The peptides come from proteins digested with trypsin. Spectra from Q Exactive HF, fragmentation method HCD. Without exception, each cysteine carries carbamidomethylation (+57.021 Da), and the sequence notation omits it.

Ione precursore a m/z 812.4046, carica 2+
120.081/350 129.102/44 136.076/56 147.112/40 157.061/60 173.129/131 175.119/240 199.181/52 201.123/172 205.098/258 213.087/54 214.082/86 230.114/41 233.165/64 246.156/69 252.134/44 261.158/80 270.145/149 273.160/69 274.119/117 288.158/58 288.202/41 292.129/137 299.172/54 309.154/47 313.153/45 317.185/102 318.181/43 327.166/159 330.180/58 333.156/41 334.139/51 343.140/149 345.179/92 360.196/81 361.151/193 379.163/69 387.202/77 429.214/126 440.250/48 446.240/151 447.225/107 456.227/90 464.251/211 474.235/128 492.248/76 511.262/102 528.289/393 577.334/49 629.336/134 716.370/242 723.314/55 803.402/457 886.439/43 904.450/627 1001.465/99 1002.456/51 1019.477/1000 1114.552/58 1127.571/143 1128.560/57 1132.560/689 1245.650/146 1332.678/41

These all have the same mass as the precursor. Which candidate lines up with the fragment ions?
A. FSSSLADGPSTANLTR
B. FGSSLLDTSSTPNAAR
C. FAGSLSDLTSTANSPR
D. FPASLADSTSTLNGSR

Candidate B: FGSSLLDTSSTPNAAR. Matches (b and y ions) = 1 for A, 15 for B, 1 for C and 1 for D.

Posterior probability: 99%
What each peak is: 120.081 immonium F, 173.129 internal SL-CO, 175.119 y1, 201.123 internal SL, 205.098 b2, 246.156 y2, 270.145 internal SSL-H2O, 274.119 b3-H2O, 288.158 internal SSL, 292.129 b3, 313.153 internal TPN, 345.179 internal GSSL, 361.151 b4-H2O, 379.163 b4, 464.251 a5, 474.235 b5-H2O, 492.248 b5, 511.262 y5-NH3, 528.289 y5, 629.336 y6, 716.370 y7, 803.402 y8, 886.439 y9-H2O, 904.450 y9, 1001.465 y10-H2O, 1002.456 y10-NH3, 1019.477 y10, 1114.552 y11-H2O, 1132.560 y11, 1245.650 y12, 1332.678 y13